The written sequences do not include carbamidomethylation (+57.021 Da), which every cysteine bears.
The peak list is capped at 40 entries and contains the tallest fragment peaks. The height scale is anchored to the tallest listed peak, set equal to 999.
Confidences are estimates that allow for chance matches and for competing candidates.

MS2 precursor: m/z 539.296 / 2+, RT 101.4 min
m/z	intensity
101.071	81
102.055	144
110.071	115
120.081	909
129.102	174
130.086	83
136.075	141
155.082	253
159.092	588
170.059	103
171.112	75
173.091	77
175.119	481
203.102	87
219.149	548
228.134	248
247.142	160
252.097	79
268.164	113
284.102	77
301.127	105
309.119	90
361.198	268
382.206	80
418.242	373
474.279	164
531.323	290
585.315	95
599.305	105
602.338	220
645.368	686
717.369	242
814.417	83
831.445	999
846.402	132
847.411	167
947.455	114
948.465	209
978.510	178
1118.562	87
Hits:
  VFWNLAATR (very high, 99%)
Modified residues: none | Backbone bonds with an ion: 6 of 8 | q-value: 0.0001 | Source protein: Protein CLN8 (Cln8, Q9QUK3) | Organism: Mus musculus | Measured neutral mass: 1076.577 Da | Order not shown by the fragments: A6-T8
Fragment matches: imm F 120.081; AT-H2O internal 155.082; imm W 159.092; AT internal 173.091; y1 175.119; a2 219.149; b2 247.142; WN internal 301.127; y4 418.242; y5 531.323; y6 645.368; y7-NH3 814.417; y7 831.445; y8 978.510
Probable second peptide in the scan: AGVATPGLTEDQLWR (3+, m/z 538.61): b3 228.134; y2 361.198; y3 474.279; y4 602.338; y5 717.369; y6 846.402; y7 947.455

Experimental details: Species sampled: Mus musculus. Experimental condition: genotype: wild type; material: spleen; extract: integral membrane fraction (carbonate-extracted); time: adult. Protease used: trypsin.